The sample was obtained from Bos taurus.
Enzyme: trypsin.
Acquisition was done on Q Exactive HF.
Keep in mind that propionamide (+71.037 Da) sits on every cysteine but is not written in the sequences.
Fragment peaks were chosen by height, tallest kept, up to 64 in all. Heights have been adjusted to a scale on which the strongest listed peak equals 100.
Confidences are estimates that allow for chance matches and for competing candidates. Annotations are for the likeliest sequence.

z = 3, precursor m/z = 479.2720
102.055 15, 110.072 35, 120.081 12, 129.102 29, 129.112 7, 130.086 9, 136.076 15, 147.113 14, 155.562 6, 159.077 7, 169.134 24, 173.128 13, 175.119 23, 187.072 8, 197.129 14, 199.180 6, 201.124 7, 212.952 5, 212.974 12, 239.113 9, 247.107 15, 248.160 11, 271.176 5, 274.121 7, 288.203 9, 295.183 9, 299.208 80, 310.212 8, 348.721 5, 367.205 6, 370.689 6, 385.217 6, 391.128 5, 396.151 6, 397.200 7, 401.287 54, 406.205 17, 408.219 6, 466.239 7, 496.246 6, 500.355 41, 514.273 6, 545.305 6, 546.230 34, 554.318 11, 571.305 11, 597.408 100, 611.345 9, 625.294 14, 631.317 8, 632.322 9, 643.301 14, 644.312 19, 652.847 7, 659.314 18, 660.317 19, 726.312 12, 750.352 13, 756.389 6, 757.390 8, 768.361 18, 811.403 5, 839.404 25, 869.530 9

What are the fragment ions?
| m/z | ion |
|---|---|
| 175.119 | y1 |
| 288.203 | y2 |
| 401.287 | y3 |
| 500.355 | y4 |
| 597.408 | y5 |
| 299.208 | y5 2+ |
| 554.318 | y11 2+ |
| 201.124 | b2 |
| 466.239 | b4 |
| 768.361 | b8 |
| 839.404 | b9 |
| 271.176 | y2-NH3 |
| 750.352 | b8-H2O |
| 173.128 | a2 |
| 811.403 | a9 |
| 159.077 | internal TG |
| 169.134 | internal PV-CO |
| 197.129 | internal PV |
| 239.113 | internal HT |
| 310.212 | internal PVL |
| 110.072 | imm. H |
| 129.112 | imm. R |

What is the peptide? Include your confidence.
LSQHTGSGAPVLLR
Confidence: 99%

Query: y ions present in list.
y1, y2, y3, y4, y5 and y11.

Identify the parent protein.
Persulfide dioxygenase ETHE1, mitochondrial (ETHE1, Q3T094), residues 13 to 26.